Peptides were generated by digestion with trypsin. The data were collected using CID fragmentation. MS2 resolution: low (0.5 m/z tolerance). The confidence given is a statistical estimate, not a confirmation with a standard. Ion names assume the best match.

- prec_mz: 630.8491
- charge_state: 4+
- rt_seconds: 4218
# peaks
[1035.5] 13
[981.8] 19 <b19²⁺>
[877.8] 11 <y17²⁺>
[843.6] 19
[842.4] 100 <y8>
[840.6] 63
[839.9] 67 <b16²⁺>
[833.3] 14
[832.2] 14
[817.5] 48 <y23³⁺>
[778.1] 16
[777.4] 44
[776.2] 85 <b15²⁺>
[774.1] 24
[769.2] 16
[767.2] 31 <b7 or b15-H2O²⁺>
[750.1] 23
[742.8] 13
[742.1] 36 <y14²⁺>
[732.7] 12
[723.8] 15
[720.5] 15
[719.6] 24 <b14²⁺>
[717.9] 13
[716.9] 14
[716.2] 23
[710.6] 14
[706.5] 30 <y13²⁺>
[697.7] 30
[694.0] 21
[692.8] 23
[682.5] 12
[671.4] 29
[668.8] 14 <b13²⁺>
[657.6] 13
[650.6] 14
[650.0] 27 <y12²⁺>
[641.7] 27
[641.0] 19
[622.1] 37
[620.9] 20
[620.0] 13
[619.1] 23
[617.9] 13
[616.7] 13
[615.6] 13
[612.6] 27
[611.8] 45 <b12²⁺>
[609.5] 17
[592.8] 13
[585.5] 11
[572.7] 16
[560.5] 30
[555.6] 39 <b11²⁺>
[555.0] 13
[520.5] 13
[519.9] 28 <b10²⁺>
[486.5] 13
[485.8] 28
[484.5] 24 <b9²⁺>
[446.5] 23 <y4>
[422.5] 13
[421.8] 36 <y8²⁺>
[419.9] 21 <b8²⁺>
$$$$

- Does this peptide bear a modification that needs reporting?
  No, nothing to report.

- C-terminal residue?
  Arginine, i.e. R.

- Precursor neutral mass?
  Mass (neutral) 2519.367 Da, computed as (m/z − 1.00728) × 4.

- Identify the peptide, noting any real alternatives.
  ARPALEEAEAALNTIKPADIATVR - 99%

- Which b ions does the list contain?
  b8, b9, b10, b11, b12, b13, b14, b15, b16 and b19.